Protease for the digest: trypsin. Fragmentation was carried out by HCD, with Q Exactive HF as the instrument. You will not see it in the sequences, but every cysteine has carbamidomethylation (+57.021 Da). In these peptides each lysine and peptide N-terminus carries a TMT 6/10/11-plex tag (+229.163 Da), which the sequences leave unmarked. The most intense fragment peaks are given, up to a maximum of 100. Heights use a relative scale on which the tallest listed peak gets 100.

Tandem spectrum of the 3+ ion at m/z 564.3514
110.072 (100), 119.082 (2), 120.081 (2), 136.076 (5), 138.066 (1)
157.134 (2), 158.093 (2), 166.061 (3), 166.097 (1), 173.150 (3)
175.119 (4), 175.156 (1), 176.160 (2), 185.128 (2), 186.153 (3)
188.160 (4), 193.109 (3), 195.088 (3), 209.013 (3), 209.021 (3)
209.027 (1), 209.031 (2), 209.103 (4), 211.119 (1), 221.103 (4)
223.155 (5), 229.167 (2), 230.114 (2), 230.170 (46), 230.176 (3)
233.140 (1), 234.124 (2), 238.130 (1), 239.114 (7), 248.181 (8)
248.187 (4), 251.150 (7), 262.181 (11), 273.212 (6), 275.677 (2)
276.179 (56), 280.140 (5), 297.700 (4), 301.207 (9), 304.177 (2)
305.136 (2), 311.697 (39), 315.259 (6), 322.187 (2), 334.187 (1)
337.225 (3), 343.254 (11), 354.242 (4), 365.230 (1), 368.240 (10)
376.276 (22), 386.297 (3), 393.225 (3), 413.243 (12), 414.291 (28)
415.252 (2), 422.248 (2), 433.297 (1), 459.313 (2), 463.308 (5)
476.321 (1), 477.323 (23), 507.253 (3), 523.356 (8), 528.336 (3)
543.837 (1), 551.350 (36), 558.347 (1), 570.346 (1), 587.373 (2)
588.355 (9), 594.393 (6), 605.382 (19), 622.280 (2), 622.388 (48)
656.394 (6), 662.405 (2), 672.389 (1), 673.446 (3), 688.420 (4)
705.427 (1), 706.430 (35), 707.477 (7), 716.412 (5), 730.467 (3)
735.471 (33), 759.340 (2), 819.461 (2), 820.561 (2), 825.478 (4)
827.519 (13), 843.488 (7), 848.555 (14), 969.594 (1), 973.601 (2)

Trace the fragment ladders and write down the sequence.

The precursor's neutral mass is 1690.032 Da, given m/z 564.3514 and charge 3+.

Beginning at water plus a proton (19.018), read the y ions from the C-terminus:
y1 376.276: +357.258 = K(+229.16)
y2 477.323: +101.047 = T
y3 605.382: +128.059 = Q
y4 706.430: +101.048 = T
y5 843.488: +137.058 = H
Delta mass, final y ion to intact peptide (MH+): 847.55 = a stretch of undetermined residues

From a start of one proton (1.007), the b ions read from the N-terminal end:
b1 343.254: +342.247 = L/I with the terminal +229.16
b2 414.291: +71.037 = A
b3 551.350: +137.059 = H
b4 622.388: +71.038 = A
b5 735.471: +113.083 = L/I
b6 848.555: +113.084 = L/I

The matching peptide is LAHALLHTQTK; 1690.030 Da is its calculated mass. Note that the steps do not separate L from I.

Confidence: confident, 99%
Peak labels:
376.28 y1 +K
477.32 y2 +T
605.38 y3 +Q
706.43 y4 +T
843.49 y5 +H
422.25 y5^2
343.25 b1 +L
414.29 b2 +A
551.35 b3 +H
276.18 b3^2
622.39 b4 +A
311.70 b4^2
735.47 b5 +L
368.24 b5^2
848.56 b6 +L
543.84 b8^2 +HT
459.31 y2-H2O
587.37 y3-H2O
588.36 y3-NH3
688.42 y4-H2O
825.48 y5-H2O
413.24 y5-H2O^2
315.26 a1
386.30 a2
523.36 a3
594.39 a4
707.48 a5
820.56 a6
558.35 prec-H2O^3
157.13 internal AL-CO
185.13 internal AL
209.10 internal AH
211.12 internal HT-CO
221.10 internal HT-H2O
223.16 internal LH-CO
230.11 internal TQ
239.11 internal HT
251.15 internal LH
280.14 internal AHA
322.19 internal HAL
393.23 internal AHAL
110.07 H immonium
230.17 cleaved tag